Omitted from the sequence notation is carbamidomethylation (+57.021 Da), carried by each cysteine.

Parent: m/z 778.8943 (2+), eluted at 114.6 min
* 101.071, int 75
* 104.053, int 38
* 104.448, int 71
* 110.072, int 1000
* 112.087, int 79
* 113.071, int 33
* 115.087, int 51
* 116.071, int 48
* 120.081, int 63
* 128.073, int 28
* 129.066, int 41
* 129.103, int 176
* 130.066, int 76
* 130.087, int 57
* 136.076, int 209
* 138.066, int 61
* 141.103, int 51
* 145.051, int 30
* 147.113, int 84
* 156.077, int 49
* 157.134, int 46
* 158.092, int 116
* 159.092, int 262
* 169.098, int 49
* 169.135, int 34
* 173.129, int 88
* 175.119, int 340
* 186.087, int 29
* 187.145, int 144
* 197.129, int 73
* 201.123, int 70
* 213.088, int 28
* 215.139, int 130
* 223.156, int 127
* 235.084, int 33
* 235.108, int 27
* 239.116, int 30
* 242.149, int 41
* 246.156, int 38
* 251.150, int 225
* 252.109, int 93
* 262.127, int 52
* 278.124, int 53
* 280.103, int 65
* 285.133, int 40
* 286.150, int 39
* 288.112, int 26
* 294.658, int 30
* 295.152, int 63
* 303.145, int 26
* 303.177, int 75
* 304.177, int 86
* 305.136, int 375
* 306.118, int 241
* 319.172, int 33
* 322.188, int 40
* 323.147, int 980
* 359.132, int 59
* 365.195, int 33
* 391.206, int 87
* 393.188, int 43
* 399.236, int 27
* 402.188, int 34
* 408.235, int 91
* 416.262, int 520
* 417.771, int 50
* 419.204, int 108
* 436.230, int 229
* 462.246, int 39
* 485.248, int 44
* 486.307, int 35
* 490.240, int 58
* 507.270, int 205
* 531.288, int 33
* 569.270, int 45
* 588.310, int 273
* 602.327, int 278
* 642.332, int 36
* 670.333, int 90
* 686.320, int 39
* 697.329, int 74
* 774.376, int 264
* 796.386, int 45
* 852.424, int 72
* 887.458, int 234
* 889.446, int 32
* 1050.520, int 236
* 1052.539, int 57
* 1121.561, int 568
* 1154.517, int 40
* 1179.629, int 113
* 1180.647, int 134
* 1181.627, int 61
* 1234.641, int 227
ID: ANHLAYIGDADIGAR
Estimated probability: 99%
Alternative assignments: nothing close
Chemical formula: C67H105N21O22
Monoisotopic mass: 1555.7743 Da
Precursor error: -0.2 ppm
Explained intensity: 67%
Backbone bonds with an ion: 12 of 14
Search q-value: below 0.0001
Protein: Bifunctional protein GlmU (glmU, Q7WE21)
Position in protein: 362-376
Organism: Bordetella bronchiseptica
Residues the ladder does not order: A1-N2, G8-D9
Annotated peaks: GA-CO internal = 101.071, imm(H) = 110.072, imm(R-NH3) = 112.087, GA internal = 129.066, imm(Y) = 136.076, a2 = 158.092, y1 = 175.119, b2 = 186.087, HL-CO internal = 223.156, AY internal = 235.108, IGA internal = 242.149, y2 = 246.156, HL internal = 251.150, NH internal = 252.109, y3-NH3 = 286.150, a3 = 295.152, y3 = 303.177, b3-H2O = 305.136, b3-NH3 = 306.118, HLA internal = 322.188, b3 = 323.147, NHL internal = 365.195, y4-NH3 = 399.236, a4 = 408.235, y4 = 416.262, b4-NH3 = 419.204, b4 = 436.230, HLAY internal = 485.248, b5-NH3 = 490.240, b5 = 507.270, y5 = 531.288, y6 = 602.327, a6 = 642.332, b6 = 670.333, y8 = 774.376, y9 = 887.458, y10 = 1050.520, y11 = 1121.561, y12 = 1234.641

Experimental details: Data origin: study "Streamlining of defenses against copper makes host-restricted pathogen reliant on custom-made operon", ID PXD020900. Sample organism: Bordetella bronchiseptica. Proteins were subjected to digestion with trypsin. Source instrument: Q Exactive.